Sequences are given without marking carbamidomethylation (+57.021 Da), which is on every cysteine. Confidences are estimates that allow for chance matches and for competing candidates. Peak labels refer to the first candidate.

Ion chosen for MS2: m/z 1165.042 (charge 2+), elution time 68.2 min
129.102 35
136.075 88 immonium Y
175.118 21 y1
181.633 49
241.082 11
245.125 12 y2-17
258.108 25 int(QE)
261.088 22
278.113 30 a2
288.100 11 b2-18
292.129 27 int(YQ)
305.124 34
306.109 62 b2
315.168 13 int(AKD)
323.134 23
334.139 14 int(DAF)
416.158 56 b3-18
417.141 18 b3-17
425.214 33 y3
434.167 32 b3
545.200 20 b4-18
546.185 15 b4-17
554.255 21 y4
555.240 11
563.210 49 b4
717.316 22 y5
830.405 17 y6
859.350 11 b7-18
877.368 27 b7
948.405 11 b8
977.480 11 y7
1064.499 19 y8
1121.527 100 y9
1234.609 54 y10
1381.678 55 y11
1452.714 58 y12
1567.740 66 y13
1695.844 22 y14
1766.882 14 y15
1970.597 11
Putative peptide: (fo)-NYQEAKDAFLGSFLYEYSR - medium, 75% or other - very low, 25%

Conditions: Source species: Mus musculus. Sample details: material: keratinocytes; genotype: Cre-inducible TurboID-MAP3K1 transgenic. Digestion was done with trypsin. The fragmentation method was HCD, and the measurements were made on Orbitrap Eclipse.